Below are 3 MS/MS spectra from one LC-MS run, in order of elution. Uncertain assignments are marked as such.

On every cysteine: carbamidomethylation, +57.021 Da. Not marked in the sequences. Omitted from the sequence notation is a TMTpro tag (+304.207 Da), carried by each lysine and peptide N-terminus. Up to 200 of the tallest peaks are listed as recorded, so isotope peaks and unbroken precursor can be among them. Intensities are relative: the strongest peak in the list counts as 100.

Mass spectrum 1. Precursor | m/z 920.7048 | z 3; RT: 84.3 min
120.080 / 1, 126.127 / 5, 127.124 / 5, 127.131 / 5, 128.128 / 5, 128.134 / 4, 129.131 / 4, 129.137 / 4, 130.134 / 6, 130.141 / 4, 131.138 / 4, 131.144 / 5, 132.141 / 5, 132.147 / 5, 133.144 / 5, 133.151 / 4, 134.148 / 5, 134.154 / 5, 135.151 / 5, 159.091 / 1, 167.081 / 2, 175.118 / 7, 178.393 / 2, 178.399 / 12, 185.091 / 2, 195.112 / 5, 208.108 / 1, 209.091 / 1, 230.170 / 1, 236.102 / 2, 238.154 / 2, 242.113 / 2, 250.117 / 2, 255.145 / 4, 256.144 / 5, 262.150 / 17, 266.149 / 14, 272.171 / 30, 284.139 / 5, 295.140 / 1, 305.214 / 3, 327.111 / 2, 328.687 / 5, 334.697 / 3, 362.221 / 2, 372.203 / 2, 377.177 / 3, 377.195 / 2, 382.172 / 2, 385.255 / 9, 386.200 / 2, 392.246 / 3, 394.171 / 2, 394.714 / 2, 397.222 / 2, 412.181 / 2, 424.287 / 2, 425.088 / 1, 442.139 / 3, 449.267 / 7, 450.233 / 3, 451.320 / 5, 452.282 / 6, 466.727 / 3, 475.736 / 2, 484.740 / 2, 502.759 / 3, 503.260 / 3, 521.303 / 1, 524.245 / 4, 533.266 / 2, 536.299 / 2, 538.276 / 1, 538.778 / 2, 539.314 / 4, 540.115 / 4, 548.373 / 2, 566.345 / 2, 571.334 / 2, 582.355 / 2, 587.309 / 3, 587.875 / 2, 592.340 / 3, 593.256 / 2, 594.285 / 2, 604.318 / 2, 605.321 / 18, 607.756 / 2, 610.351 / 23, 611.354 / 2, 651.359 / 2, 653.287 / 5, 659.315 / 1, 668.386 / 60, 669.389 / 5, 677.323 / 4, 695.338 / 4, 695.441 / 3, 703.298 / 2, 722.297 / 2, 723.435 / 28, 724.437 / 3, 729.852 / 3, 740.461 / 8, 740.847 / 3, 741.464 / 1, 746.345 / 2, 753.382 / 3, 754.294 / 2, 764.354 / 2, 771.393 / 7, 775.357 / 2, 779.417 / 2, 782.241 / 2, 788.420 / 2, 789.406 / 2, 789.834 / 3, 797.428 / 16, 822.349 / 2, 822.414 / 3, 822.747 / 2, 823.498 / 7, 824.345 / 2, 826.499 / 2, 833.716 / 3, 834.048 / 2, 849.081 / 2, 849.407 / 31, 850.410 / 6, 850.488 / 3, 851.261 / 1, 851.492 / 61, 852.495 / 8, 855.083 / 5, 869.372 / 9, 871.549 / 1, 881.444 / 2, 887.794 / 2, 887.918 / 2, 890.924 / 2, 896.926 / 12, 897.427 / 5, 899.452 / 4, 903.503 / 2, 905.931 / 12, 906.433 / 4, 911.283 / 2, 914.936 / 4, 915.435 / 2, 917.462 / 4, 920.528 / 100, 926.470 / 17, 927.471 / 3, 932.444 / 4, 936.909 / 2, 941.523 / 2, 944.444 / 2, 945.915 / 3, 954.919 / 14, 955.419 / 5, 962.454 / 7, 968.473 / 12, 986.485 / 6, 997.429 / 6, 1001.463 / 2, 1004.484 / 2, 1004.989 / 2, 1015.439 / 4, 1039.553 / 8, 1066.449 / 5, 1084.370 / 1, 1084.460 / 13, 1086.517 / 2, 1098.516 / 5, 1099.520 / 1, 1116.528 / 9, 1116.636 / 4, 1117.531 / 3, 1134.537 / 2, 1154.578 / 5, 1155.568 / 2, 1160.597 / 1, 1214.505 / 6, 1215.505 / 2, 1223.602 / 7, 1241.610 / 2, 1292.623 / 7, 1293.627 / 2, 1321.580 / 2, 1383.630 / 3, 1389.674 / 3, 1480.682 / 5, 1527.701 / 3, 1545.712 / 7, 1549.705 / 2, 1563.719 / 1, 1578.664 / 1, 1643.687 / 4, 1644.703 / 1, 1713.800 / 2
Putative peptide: SGSS[+79.9663]PSQS[+79.9663]PCS[+79.9663]DLEEPWLPR (prob. 95%)
Annotated peaks: 126.127 reporter, 127.124 reporter, 127.131 reporter, 128.128 reporter, 128.134 reporter, 129.131 reporter, 129.137 reporter, 130.134 reporter, 130.141 reporter, 131.138 reporter, 131.144 reporter, 132.141 reporter, 132.147 reporter, 133.144 reporter, 133.151 reporter, 134.148 reporter, 134.154 reporter, 135.151 reporter, 159.091 imm. W, 175.118 y1, 255.145 y2-NH3, 272.171 y2, 305.214 cleaved tag, 334.697 y5(2+), 385.255 y3, 392.246 b1, 397.222 internal PWL, 425.088 internal S[+79.9663]PC, 449.267 b2, 536.299 b3, 540.115 internal PCS[+79.9663]D, 571.334 y4, 605.321 b4-H3PO4, 651.359 y5-NH3, 668.386 y5, 669.389 y5 isotope, 703.298 b4, 740.847 y12-H3PO4(2+), 779.417 y6-H2O, 782.241 internal PCS[+79.9663]DLE, 789.406 b6-H3PO4, 789.834 y12(2+), 797.428 y6, 824.345 y13-H3PO4(2+), 869.372 b6-H2O, 917.462 b7-H3PO4, 926.470 y7, 927.471 y7 isotope, 997.429 b7-H2O, 1015.439 b7, 1039.553 y8, 1084.460 b8-H3PO4, 1154.578 y9, 1223.602 y10-H3PO4, 1321.580 y10, 1383.630 y11-H3PO4, 1480.682 y12-H3PO4, 1578.664 y12

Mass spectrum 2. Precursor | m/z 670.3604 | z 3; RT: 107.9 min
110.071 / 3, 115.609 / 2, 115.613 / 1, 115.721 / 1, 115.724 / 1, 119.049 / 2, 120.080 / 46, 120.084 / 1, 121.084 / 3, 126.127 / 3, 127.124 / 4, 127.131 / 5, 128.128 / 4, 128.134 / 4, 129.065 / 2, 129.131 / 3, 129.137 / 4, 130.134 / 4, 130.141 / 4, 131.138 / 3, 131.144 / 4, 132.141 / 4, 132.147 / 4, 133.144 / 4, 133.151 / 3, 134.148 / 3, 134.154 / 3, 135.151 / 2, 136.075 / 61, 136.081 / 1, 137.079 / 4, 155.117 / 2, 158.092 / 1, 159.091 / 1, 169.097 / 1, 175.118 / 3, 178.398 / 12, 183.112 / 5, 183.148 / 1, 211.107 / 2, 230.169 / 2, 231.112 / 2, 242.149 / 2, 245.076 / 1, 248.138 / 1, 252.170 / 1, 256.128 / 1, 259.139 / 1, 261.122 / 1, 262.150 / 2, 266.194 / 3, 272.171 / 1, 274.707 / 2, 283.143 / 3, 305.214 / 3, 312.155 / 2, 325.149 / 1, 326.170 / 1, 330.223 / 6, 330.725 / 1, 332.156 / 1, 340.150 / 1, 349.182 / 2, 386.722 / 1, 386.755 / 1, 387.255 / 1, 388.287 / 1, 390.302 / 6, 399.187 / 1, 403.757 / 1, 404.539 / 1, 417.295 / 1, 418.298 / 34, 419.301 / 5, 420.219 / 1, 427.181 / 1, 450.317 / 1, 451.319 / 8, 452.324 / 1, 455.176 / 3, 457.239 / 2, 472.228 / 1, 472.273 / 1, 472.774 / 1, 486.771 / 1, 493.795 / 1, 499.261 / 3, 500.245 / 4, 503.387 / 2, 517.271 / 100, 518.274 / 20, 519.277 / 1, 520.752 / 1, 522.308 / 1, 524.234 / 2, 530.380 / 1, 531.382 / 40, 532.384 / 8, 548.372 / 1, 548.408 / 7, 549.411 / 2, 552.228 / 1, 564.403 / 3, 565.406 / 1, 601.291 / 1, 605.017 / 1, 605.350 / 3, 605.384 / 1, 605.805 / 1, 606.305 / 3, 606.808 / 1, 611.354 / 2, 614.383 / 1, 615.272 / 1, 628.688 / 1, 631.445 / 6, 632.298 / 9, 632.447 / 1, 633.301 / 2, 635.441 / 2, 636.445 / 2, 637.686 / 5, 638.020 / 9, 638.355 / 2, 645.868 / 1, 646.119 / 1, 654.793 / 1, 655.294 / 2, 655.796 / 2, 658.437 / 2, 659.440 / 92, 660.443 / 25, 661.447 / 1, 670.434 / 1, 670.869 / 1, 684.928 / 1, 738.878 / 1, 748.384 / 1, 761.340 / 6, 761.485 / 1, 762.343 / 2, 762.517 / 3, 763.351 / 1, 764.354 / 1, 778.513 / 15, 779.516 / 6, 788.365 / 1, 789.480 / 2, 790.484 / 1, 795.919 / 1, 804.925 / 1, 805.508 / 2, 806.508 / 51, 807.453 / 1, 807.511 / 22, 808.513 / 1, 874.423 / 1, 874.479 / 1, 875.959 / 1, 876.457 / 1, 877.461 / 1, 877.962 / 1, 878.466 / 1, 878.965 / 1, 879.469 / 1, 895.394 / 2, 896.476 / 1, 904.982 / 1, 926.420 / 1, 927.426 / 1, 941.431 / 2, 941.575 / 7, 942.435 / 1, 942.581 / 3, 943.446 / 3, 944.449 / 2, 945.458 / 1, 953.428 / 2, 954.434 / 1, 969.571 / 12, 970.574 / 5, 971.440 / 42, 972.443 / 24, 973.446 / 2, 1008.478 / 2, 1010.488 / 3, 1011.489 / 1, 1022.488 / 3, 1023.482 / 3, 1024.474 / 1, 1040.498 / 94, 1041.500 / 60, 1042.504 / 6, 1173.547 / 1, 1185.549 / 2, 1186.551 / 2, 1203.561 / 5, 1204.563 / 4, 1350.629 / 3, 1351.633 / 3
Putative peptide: LLQFYPS[-18.0106]LEDPASSR (prob. 90%)
Annotated peaks: 120.080 imm. F, 121.084 imm. F isotope, 126.127 reporter, 127.124 reporter, 127.131 reporter, 128.128 reporter, 128.134 reporter, 129.131 reporter, 129.137 reporter, 130.134 reporter, 130.141 reporter, 131.138 reporter, 131.144 reporter, 132.141 reporter, 132.147 reporter, 133.144 reporter, 133.151 reporter, 134.148 reporter, 134.154 reporter, 135.151 reporter, 136.075 imm. Y, 137.079 imm. Y isotope, 155.117 internal S[-18.0106]L-CO, 158.092 y1-NH3, 169.097 internal PA, 175.118 y1, 183.112 internal S[-18.0106]L, 242.149 internal LQ, 245.076 internal ED, 256.128 internal PAS, 259.139 y5(2+), 261.122 internal YP, 262.150 y2, 305.214 cleaved tag, 312.155 internal S[-18.0106]LE, 332.156 y3-NH3, 349.182 y3, 390.302 a1, 418.298 b1, 419.301 b1 isotope, 420.219 y4, 427.181 internal S[-18.0106]LED, 472.228 y9(2+), 499.261 y5-H2O, 500.245 y5-NH3, 503.387 a2, 517.271 y5, 518.274 y5 isotope, 519.277 y5 2nd isotope, 520.752 y10(2+), 524.234 internal PS[-18.0106]LED, 531.382 b2, 532.384 b2 isotope, 615.272 y6-NH3, 631.445 a3, 632.298 y6, 632.447 a3 isotope, 633.301 y6 isotope, 659.440 b3, 660.443 b3 isotope, 661.447 b3 2nd isotope, 761.340 y7, 762.343 y7 isotope, 763.351 y7 2nd isotope, 778.513 a4, 779.516 a4 isotope, 789.480 b4-NH3, 790.484 b4-NH3 isotope, 806.508 b4, 807.511 b4 isotope, 808.513 b4 2nd isotope, 874.423 y8, 926.420 y9-NH3, 927.426 y9-NH3 isotope, 941.575 a5, 942.581 a5 isotope, 943.446 y9, 944.449 y9 isotope, 945.458 y9 2nd isotope, 969.571 b5, 970.574 b5 isotope, 1022.488 y10-H2O, 1040.498 y10, 1041.500 y10 isotope, 1042.504 y10 2nd isotope, 1185.549 y11-H2O, 1186.551 y11-H2O isotope, 1203.561 y11, 1204.563 y11 isotope, 1350.629 y12, 1351.633 y12 isotope

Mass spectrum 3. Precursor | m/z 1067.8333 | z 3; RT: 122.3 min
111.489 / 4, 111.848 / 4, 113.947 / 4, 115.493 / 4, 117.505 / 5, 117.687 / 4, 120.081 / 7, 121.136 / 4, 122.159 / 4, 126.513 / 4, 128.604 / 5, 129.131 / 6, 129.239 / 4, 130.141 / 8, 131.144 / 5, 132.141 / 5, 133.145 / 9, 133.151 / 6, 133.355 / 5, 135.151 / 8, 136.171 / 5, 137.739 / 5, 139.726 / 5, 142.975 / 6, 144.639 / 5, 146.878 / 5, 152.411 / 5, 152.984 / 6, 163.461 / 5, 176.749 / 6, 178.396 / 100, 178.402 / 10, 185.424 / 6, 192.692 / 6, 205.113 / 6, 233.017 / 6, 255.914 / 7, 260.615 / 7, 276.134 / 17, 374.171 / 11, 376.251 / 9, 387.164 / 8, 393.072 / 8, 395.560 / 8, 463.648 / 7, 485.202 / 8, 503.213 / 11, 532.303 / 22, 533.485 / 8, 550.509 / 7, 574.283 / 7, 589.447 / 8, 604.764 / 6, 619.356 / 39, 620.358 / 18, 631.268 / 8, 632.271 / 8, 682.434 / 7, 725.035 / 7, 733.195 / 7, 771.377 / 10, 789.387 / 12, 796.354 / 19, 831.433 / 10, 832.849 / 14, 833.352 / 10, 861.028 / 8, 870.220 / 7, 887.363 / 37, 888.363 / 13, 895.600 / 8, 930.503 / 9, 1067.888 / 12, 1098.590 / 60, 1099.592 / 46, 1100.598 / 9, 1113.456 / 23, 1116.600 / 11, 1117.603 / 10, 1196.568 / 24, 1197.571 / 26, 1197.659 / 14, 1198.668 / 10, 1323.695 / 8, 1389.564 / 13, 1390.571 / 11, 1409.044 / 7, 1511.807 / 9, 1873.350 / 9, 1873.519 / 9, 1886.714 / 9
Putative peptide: ASS[+79.9663]PCPEFEQFQIVPAVET[+79.9663]PYLAR as its M+1 isotope (prob. 75%) or AS[+79.9663]SPCPEFEQFQIVPAVET[+79.9663]PYLAR as its M+1 isotope (prob. 10%)
These differ only in where the modification sits.
Annotated peaks under the best match: 120.081 imm. F, 129.131 reporter, 130.141 reporter, 131.144 reporter, 132.141 reporter, 133.145 reporter, 133.151 reporter, 135.151 reporter, 374.171 internal PEF, 376.251 b1, 503.213 internal PEFE, 532.303 b3-H3PO4, 619.356 y5, 620.358 y5 isotope, 631.268 internal PEFEQ, 632.271 internal PEFEQ isotope, 789.387 b5-H3PO4, 831.433 y7-H3PO4, 887.363 b5, 888.363 b5 isotope, 930.503 y8-H3PO4, 1098.590 y10-H3PO4, 1099.592 y10-H3PO4 isotope, 1100.598 y10-H3PO4 2nd isotope, 1113.456 b7, 1196.568 y10, 1197.571 y10 isotope, 1197.659 y11-H3PO4, 1198.668 y11-H3PO4 isotope, 1389.564 b9, 1390.571 b9 isotope

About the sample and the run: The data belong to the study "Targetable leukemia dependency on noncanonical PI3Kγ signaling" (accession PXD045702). The material is from Homo sapiens. The peptides result from digestion with trypsin. Note that the data were acquired on Orbitrap Fusion Lumos with HCD fragmentation.